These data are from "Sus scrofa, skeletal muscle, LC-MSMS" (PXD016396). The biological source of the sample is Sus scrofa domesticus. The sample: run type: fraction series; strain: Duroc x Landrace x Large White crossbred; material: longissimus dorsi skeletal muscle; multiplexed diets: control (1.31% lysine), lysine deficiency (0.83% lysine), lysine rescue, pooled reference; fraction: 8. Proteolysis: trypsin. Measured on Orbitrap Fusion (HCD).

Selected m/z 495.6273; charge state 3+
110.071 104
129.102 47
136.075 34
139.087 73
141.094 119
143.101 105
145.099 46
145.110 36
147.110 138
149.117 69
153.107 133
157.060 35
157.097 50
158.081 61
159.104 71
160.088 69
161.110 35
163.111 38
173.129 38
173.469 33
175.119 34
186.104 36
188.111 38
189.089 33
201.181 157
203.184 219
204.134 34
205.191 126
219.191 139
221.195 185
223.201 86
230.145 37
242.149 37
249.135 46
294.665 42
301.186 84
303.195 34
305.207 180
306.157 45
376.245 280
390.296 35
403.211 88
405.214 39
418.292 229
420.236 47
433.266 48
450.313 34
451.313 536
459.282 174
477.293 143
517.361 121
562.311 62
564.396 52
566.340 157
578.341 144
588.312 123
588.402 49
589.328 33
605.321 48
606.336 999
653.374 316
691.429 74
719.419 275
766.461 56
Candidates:
1) [+304.2054]-ATEILSDK[+304.2054] (0.99)
Monoisotopic mass: 1483.8707 Da
Precursor error: -7.2 ppm
Measured neutral mass: 1483.860 Da
Order not shown by the fragments: none
Peak identities:
110.071 104 [unknown]
129.102 47 [unknown]
136.075 34 [unknown]
139.087 73 [unknown]
141.094 119 [unknown]
143.101 105 [unknown]
145.099 46 [unknown]
145.110 36 [unknown]
147.110 138 [unknown]
149.117 69 [unknown]
153.107 133 [unknown]
157.060 35 [unknown]
157.097 50 [unknown]
158.081 61 [unknown]
159.104 71 [unknown]
160.088 69 [unknown]
161.110 35 [unknown]
163.111 38 [unknown]
173.129 38 [unknown]
173.469 33 [unknown]
175.119 34 [unknown]
186.104 36 [unknown]
188.111 38 [unknown]
189.089 33 [unknown]
201.181 157 [unknown]
203.184 219 [unknown]
204.134 34 [unknown]
205.191 126 [unknown]
219.191 139 [unknown]
221.195 185 [unknown]
223.201 86 [unknown]
230.145 37 [unknown]
242.149 37 [unknown]
249.135 46 [unknown]
294.665 42 [unknown]
301.186 84 [unknown]
303.195 34 [unknown]
305.207 180 [unknown]
306.157 45 [unknown]
376.245 280 [b1]
390.296 35 [unknown]
403.211 88 [unknown]
405.214 39 [unknown]
418.292 229 [unknown]
420.236 47 [unknown]
433.266 48 [unknown]
450.313 34 [unknown]
451.313 536 [y1]
459.282 174 [b2-H2O]
477.293 143 [b2]
517.361 121 [unknown]
562.311 62 [unknown]
564.396 52 [unknown]
566.340 157 [y2]
578.341 144 [a3]
588.312 123 [unknown]
588.402 49 [unknown]
589.328 33 [unknown]
605.321 48 [unknown]
606.336 999 [b3]
653.374 316 [y3]
691.429 74 [unknown]
719.419 275 [b4]
766.461 56 [y4]